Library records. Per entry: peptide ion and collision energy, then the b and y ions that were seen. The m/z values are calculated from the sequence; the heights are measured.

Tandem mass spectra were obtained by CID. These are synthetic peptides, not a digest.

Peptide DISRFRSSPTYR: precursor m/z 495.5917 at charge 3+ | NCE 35
```text
mz 655.828 intens 1000 b11 2+
mz 536.283 intens 695 y4
mz 574.296 intens 672 b10 2+
mz 388.214 intens 584 b6 2+
mz 710.347 intens 444 y6
mz 507.262 intens 415 y8 2+
mz 175.119 intens 358 y1
mz 623.315 intens 255 y5
mz 431.730 intens 179 b7 2+
mz 268.645 intens 163 y4 2+
mz 472.251 intens 135 b4
mz 628.828 intens 133 y10 2+
mz 619.320 intens 129 b5
mz 433.728 intens 115 y7 2+
mz 338.182 intens 106 y2
mz 229.118 intens 105 b2
mz 439.230 intens 87 y3
mz 585.312 intens 74 y9 2+
mz 316.150 intens 35 b3
mz 775.421 intens 33 b6
mz 523.773 intens 28 b9 2+
mz 312.161 intens 20 y5 2+
mz 685.370 intens 8 y11 2+
mz 862.453 intens 6 b7
mz 220.119 intens 6 y3 2+
```

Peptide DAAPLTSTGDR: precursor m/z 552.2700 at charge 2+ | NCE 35
```text
mz 423.719 intens 1000 y8 2+
mz 846.432 intens 583 y8
mz 459.238 intens 207 y9 2+
mz 258.108 intens 138 b3
mz 187.071 intens 84 b2
mz 535.247 intens 75 y5
mz 636.295 intens 57 y6
mz 569.293 intens 42 b6
mz 468.245 intens 32 b5
mz 917.469 intens 28 y9
mz 448.215 intens 26 y4
mz 347.167 intens 20 y3
mz 656.325 intens 18 b7
mz 749.379 intens 14 y7
mz 757.373 intens 12 b8
mz 355.161 intens 8 b4
mz 290.146 intens 4 y2
mz 814.394 intens 4 b9
mz 929.421 intens 2 b10
mz 375.193 intens 2 y7 2+
mz 268.127 intens 2 y5 2+
mz 175.119 intens 2 y1
```

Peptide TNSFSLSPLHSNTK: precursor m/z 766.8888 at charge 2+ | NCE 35
```text
mz 796.431 intens 1000 y7
mz 883.463 intens 998 y8
mz 1083.579 intens 507 y10
mz 1084.542 intens 436 b10
mz 996.547 intens 323 y9
mz 659.344 intens 280 y12 2+
mz 449.235 intens 229 y4
mz 586.291 intens 204 b11 2+
mz 586.294 intens 204 y5
mz 650.314 intens 196 b6
mz 615.828 intens 168 y11 2+
mz 1230.648 intens 128 y11
mz 1317.680 intens 96 y12
mz 450.198 intens 77 b4
mz 737.346 intens 65 b7
mz 303.130 intens 57 b3
mz 716.365 intens 55 y13 2+
mz 699.378 intens 54 y6
mz 542.293 intens 50 y10 2+
mz 542.775 intens 50 b10 2+
mz 1386.665 intens 47 b13
mz 1285.617 intens 46 b12
mz 1171.574 intens 44 b11
mz 362.203 intens 38 y3
mz 537.230 intens 34 b5
mz 947.483 intens 28 b9
mz 693.836 intens 19 b13 2+
mz 442.235 intens 19 y8 2+
mz 248.160 intens 18 y2
mz 498.777 intens 13 y9 2+
mz 216.098 intens 12 b2
mz 398.719 intens 10 y7 2+
mz 643.312 intens 6 b12 2+
mz 834.399 intens 6 b8
mz 1431.723 intens 1 y13
```

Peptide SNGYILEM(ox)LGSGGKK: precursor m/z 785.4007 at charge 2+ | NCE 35
```text
mz 777.378 intens 1000 b7
mz 1035.550 intens 951 y10
mz 684.863 intens 681 y13 2+
mz 922.466 intens 613 y9
mz 1148.634 intens 528 y11
mz 533.304 intens 376 y6
mz 793.424 intens 287 y8
mz 646.388 intens 266 y7
mz 656.352 intens 210 y12 2+
mz 518.279 intens 206 y10 2+
mz 422.167 intens 154 b4
mz 648.335 intens 150 b6
mz 1037.497 intens 150 b9
mz 535.251 intens 136 b5
mz 1423.689 intens 132 b14
mz 712.348 intens 131 b14 2+
mz 476.283 intens 130 y5
mz 574.821 intens 125 y11 2+
mz 924.413 intens 106 b8
mz 1311.698 intens 77 y12
mz 389.251 intens 75 y4
mz 397.215 intens 62 y8 2+
mz 259.104 intens 48 b3
mz 1094.519 intens 44 b10
mz 1181.551 intens 44 b11
mz 1238.572 intens 36 b12
mz 1295.594 intens 25 b13
mz 1368.719 intens 25 y13
mz 332.229 intens 23 y3
mz 275.208 intens 15 y2
```